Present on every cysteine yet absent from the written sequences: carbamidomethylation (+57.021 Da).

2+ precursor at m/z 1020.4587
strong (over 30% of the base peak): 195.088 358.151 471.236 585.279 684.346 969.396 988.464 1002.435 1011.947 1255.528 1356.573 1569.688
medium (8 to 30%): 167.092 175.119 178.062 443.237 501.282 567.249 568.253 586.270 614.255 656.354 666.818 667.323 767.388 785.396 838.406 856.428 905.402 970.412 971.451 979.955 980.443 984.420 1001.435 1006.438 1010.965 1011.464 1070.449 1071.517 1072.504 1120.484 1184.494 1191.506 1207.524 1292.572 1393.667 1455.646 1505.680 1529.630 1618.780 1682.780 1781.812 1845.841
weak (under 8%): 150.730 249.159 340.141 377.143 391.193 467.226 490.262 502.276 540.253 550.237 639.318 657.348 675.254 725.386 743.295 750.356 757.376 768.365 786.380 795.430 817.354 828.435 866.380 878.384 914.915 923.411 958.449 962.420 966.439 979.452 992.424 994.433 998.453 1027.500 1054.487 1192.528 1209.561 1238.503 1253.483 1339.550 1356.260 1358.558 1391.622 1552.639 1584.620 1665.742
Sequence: GHYLNVTANTPEEM[+15.9949]YER (prob. 99%)
Formula: C87H130N24O31S; Precursor mass error: -1.3 ppm; Backbone bonds with an ion: 13 of 16; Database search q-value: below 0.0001; Neutral mass: 2038.903 Da; Order taken from the database: G1-H2, P11-E12, Y15-E16
Fragment annotation: 167.092 is a2, 175.119 is y1, 195.088 is b2, 340.141 is b3-18, 358.151 is b3, 467.226 is y3, 471.236 is b4, 568.253 is b5-17, 585.279 is b5, 614.255 is y4, 656.354 is a6, 667.323 is b6-17, 684.346 is b6, 743.295 is y5, 767.388 is b7-18, 768.365 is b7-17, 785.396 is b7, 828.435 is a8, 856.428 is b8, 905.402 is y7-64, 914.915 is y15-17^2, 923.411 is y15^2, 969.396 is y7, 988.464 is parent-64^2, 1011.464 is parent-18^2, 1011.947 is parent-17^2, 1054.487 is b10-17, 1070.449 is y8, 1071.517 is b10, 1120.484 is y9-64, 1184.494 is y9, 1238.503 is y10-17, 1255.528 is y10, 1292.572 is y11-64, 1339.550 is y11-17, 1356.573 is y11, 1455.646 is y12, 1505.680 is y13-64, 1569.688 is y13, 1618.780 is y14-64, 1665.742 is y14-17, 1682.780 is y14, 1845.841 is y15

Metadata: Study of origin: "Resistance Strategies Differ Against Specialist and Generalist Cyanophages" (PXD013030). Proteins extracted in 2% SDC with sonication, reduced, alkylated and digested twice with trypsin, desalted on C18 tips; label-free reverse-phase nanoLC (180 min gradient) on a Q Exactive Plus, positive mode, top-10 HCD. Conditions of this sample: organism: Synechococcus; treatment: cyanophage infection. enzyme=trypsin. Ions fragmented via HCD.